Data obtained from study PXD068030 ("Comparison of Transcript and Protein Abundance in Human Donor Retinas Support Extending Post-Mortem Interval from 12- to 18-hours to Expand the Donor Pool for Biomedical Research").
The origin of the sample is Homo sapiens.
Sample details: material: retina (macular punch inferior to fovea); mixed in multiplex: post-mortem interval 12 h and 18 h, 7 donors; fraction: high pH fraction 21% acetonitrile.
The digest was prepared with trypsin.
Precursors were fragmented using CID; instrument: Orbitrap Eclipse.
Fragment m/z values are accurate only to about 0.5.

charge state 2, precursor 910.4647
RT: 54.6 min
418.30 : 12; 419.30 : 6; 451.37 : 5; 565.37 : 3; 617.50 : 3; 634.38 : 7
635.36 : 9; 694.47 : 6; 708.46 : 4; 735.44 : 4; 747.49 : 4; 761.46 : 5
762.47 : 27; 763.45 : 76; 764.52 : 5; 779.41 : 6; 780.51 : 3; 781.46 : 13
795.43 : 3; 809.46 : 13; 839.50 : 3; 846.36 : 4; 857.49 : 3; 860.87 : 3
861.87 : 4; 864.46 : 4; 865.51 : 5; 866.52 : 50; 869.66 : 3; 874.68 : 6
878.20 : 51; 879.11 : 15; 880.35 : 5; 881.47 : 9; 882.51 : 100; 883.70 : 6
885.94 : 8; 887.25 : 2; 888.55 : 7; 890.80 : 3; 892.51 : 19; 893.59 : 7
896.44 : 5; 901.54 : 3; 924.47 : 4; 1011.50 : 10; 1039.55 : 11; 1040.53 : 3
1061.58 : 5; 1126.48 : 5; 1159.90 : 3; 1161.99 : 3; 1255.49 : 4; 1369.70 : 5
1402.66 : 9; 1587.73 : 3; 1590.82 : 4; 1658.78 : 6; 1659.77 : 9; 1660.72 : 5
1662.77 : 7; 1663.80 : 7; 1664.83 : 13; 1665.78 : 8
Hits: {"(tmtpro)-LFEDDDSNEK(tmtpro)": "99%"}
Modified residues: a TMTpro tag on the N-terminus and a TMTpro tag on K10 | Formula: C66[13C]14H124N14[15N]4O29 | Monoisotopic mass: 1818.9133 Da | Error: +0.9 ppm | Explained intensity: 27% | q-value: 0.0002 | Source protein: 17S U2 SnRNP complex component HTATSF1 (HTATSF1, O43719) | Protein positions: 696-705 | Taxon: Homo sapiens | Order taken from the database: E3-D4, S7-E9
Matched peaks: 418.30 b1, 451.37 y1, 565.37 b2, 763.45 y4-H2O, 781.46 y4, 809.46 b4, 896.44 y5, 901.54 parent-H2O++, 924.47 b5, 1011.50 y6, 1039.55 b6, 1040.53 b6 13C, 1255.49 y8, 1369.70 b9, 1402.66 y9